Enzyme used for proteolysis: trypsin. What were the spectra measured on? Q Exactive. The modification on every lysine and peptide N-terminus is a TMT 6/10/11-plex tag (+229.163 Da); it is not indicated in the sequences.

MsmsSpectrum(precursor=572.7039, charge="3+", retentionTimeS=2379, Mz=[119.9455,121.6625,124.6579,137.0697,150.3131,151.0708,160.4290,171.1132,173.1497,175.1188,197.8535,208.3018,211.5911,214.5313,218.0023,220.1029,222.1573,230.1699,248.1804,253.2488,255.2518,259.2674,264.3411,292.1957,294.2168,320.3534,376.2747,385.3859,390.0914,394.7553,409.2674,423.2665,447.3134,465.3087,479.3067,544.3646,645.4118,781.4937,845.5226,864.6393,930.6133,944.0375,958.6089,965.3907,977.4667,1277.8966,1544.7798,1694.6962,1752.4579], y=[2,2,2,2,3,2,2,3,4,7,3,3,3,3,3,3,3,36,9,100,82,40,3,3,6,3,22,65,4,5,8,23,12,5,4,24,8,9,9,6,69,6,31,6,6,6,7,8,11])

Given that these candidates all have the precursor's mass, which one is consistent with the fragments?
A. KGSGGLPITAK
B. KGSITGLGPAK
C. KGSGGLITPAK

Selected: C, KGSGGLITPAK.

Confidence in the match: high
Peaks accounted for:
376.2747: y1+ +K
447.3134: y2+ +A
544.3646: y3+ +P
645.4118: y4+ +T
294.2168: b1++ +K
394.7553: b4++ +GSG
845.5226: b5+ +G
423.2665: b5++
958.6089: b6+ +L
930.6133: a6+
230.1699: tag ion